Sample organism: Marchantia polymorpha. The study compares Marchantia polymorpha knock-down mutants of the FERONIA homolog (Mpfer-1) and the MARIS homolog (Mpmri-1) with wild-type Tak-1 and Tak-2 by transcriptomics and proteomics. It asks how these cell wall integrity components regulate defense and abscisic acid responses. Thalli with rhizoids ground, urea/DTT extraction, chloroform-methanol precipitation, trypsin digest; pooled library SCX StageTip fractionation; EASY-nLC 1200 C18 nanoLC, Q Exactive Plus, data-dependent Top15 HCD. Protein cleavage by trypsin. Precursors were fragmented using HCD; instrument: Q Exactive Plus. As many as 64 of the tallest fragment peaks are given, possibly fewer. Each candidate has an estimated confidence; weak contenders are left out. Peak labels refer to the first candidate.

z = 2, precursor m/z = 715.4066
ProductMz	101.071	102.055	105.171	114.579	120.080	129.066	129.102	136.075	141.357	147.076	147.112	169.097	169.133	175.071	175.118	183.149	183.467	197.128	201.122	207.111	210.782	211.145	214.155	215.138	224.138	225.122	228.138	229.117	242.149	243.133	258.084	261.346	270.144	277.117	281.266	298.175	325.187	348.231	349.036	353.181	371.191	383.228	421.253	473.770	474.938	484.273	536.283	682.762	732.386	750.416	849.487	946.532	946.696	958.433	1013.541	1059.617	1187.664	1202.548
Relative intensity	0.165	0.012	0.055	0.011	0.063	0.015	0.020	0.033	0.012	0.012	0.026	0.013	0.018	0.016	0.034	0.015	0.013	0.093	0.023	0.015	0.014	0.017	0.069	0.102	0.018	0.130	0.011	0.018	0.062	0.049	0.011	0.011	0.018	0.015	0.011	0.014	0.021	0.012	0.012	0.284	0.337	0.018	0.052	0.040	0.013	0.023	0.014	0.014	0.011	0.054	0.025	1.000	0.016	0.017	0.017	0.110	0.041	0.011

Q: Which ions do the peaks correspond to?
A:
- 946.532: y8
- 371.191: b3
- 353.181: b3-H2O
- 101.071: Q immonium
- 225.122: b2-H2O
- 1059.617: y9
- 215.138: a2
- 197.128: internal PV
- 214.155: internal IQ-CO
- 120.080: F immonium
- 242.149: internal IQ
- 750.416: y6
- 421.253: y3
- 243.133: b2
- 1187.664: y10
- 473.770: y8^2
- 175.118: y1
- 849.487: y7
- 484.273: b4
- 201.122: internal VT
- 169.133: internal PV-CO
- 229.117: internal LD
- 211.145: internal IP
- 183.149: internal IP-CO
- 536.283: y4
- 298.175: internal PVT
- 102.055: a1

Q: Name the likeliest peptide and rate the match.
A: EIQIPVTLDFVR
Probability: 0.99
Could also be: -

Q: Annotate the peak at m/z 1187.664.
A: Ion y10 is the peak at m/z 1187.664: the last 10 residues (QIPVTLDFVR), charge 1+.

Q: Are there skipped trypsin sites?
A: Count: 0.

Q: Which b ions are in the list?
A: b2, b3 and b4.

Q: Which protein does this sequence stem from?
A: Hypoxanthine phosphoribosyltransferase (AXG93_4542s1240, A0A176W1X1), residues 151 to 162 (other genes whose proteins hold it: 1).